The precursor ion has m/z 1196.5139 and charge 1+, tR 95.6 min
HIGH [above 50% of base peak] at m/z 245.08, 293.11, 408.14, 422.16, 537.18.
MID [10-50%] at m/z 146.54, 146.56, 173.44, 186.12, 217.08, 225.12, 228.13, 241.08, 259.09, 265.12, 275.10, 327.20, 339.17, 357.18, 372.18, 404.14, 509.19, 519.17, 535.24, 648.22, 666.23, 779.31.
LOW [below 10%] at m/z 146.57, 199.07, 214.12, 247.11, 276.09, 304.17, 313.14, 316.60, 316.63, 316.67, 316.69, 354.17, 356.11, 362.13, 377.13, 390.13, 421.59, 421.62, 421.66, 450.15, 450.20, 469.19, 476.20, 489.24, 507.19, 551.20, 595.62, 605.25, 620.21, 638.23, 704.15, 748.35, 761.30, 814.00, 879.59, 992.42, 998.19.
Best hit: DEYEELNVW
Reliability: confident
Formula: C54H73N11O20
Monoisotopic mass: 1195.5033 Da
Error: +2.7 ppm
Intensity explained: 52%
Bonds covered: 7 of 8
Organism: Homo sapiens
Order not fixed by the main ion series: D1-E2
Ion assignments:
* 217.08 = a2
* 245.08 = b2
* 304.17 = y2
* 327.20 = int(LNV)
* 339.17 = int(ELN-H2O)
* 354.17 = int(EEL-H2O)
* 357.18 = int(ELN)
* 372.18 = int(EEL)
* 404.14 = int(EYE-H2O)
* 408.14 = b3
* 422.16 = int(EYE)
* 509.19 = a4
* 519.17 = b4-H2O
* 535.24 = int(YEEL)
* 537.18 = b4
* 551.20 = int(EYEE)
* 638.23 = a5
* 648.22 = b5-H2O
* 666.23 = b5
* 761.30 = b6-H2O
* 779.31 = b6
* 992.42 = b8

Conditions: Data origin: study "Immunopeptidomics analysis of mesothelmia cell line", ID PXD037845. The origin of the sample is Homo sapiens. Which protease was used? None; the peptides were measured undigested. Mass spectrometer: Orbitrap Fusion.